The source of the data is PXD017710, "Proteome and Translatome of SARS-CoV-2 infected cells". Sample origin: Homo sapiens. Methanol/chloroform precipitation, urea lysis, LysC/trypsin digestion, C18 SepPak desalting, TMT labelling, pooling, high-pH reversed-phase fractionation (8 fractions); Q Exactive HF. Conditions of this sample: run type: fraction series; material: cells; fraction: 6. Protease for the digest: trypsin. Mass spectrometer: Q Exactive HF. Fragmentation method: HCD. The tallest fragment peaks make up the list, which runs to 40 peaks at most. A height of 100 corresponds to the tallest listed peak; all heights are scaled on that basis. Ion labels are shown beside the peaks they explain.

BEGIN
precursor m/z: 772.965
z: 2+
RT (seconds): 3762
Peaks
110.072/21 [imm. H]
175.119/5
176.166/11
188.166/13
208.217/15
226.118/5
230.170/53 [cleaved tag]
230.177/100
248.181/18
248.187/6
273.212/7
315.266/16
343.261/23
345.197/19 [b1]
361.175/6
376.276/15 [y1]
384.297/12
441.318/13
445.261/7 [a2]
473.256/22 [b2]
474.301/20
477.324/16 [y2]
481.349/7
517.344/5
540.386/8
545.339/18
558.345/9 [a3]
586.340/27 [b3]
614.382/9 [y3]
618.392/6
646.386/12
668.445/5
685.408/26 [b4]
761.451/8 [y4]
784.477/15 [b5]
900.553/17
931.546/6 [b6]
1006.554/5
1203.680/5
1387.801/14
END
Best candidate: [TMT6plex]-DQLVVFHTK[TMT6plex]
Chance of being right: 99%
Molecular formula: C66[13C]8H119N15[15N]2O18
Order not fixed by the main ion series: none